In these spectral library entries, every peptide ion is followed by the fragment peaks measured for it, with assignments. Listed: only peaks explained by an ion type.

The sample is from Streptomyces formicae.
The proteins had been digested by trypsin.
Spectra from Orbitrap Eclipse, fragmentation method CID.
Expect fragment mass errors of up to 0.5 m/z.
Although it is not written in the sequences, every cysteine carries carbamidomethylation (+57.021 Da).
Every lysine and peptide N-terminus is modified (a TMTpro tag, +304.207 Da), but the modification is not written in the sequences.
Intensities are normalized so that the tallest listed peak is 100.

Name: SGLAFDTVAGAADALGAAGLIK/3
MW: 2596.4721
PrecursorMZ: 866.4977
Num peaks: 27
451.3 80 y1
452.3 11 y1 iso1
564.4 65 y2
565.3 25 y2 iso1
648.2 20 b11(2+)
677.4 15 y3
678.4 8 y3 iso1
683.4 12 b12(2+)
734.5 72 y4
735.5 35 y4 iso1
776.9 43 b14(2+)
805.5 19 y5
833.4 35 b15(2+)
876.6 8 y6
877.6 6 y6 iso1
897.4 60 b17(2+)
932.9 62 b18(2+)
933.5 39 y7
961.4 60 b19(2+)
1018.0 100 b20(2+)
1018.5 53 y19(2+)
1046.6 5 y8
1074.6 89 b21(2+)
1075.1 65 y20(2+)
1095.5 7 b8
1166.6 7 b9
1294.7 6 b11
Reliability: 0.99